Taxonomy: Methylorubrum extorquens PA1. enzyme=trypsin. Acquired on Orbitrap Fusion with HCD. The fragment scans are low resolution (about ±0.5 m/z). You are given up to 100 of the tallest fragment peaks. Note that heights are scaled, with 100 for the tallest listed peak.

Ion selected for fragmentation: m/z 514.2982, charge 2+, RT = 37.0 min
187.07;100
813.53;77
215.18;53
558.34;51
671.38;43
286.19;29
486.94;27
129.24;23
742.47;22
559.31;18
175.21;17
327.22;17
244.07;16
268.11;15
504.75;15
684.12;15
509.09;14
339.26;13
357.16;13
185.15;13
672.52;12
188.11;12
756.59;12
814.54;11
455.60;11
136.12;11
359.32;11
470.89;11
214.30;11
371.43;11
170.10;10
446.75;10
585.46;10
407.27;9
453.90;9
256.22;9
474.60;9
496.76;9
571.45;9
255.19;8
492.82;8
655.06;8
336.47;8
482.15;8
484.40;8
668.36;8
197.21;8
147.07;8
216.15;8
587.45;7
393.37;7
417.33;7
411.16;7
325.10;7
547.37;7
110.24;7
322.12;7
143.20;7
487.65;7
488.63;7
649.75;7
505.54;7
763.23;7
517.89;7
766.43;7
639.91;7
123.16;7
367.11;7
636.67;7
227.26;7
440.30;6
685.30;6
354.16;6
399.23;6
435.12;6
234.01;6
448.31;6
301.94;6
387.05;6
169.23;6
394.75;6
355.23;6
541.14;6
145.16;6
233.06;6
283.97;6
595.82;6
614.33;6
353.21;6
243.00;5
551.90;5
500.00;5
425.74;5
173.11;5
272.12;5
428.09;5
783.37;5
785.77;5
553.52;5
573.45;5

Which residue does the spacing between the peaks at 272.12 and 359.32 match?
A gap of 87.20 fits serine (S), residue mass 87.03.

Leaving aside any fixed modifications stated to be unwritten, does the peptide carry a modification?
No, none.

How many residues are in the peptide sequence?
Its length is 10 residues.

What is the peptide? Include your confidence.
1. TLAALAQSPR	near certain

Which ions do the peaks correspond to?
a2 at 187.07; y8 at 813.53; b2 at 215.18; y5 at 558.34; y6 at 671.38; b3 at 286.19; y7 at 742.47; y5 iso1 at 559.31; y1 at 175.21; b3-H2O at 268.11; b4-H2O at 339.26; b4 at 357.16; y6 iso1 at 672.52; b8 at 756.59; y8 iso1 at 814.54; y3 at 359.32; y8++ at 407.27; y2-NH3 at 255.19; y6++ at 336.47; b2-H2O at 197.21; y2 at 272.12

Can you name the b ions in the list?
b2, b3, b4 and b8.

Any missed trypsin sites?
It has none.

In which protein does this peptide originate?
Bifunctional enzyme IspD/IspF (ispDF, A0AAX3WBI1), residues 51 to 60.

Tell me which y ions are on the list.
y1, y2, y3, y5, y6, y7 and y8.